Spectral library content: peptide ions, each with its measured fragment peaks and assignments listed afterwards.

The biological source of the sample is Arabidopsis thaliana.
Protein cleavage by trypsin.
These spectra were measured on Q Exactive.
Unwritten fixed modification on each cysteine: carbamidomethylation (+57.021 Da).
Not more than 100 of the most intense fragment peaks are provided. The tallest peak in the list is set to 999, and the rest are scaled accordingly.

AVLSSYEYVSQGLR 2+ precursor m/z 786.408
560.316 232 y5
626.323 37
642.353 133 y6-NH3
659.381 135 y6
789.396 52
822.447 366 y7
831.445 51
872.475 70
905.493 75
933.500 56
936.452 66
951.486 458 y8
973.524 66
1022.561 89
1037.513 85
1068.559 81
1104.558 101
1114.550 495 y9
1132.561 101
1168.550 140
1201.592 463 y10
1288.615 999 y11
1401.700 494 y12
Certainty: secure, 99%